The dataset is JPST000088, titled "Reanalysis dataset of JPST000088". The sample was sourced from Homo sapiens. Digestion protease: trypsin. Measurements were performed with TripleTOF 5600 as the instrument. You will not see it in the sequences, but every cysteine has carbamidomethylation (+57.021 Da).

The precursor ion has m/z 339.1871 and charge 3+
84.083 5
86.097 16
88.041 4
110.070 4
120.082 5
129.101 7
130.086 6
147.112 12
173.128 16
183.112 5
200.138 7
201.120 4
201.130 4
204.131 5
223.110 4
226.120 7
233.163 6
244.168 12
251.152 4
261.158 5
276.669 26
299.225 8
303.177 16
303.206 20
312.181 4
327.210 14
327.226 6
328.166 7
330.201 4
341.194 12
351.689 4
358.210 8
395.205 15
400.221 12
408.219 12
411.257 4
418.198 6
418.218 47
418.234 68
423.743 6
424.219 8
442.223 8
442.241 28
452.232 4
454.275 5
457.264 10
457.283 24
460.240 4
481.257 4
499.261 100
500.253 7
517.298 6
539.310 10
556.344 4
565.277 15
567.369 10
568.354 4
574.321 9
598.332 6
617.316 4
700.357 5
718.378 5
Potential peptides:
1) RGIDGVDGVK, firm, 99%
Mods: none
Precursor error: -6.2 ppm
Intensity explained: 43%
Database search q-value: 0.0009
Protein's organism: Homo sapiens
Measured neutral mass: 1014.539 Da
Order not fixed by the main ion series: R1-I3, G8-V9
Ions assigned: [(147.112, "y1+"), (303.206, "y3+"), (418.234, "y4+"), (517.298, "y5+"), (574.321, "y6+"), (327.210, "b3+"), (442.241, "b4+"), (499.261, "b5+"), (598.332, "b6+"), (129.101, "y1-H2O+"), (130.086, "y1-NH3+"), (400.221, "y4-H2O+"), (481.257, "b5-H2O+"), (86.097, "Imm-L/I"), (88.041, "Imm-D")]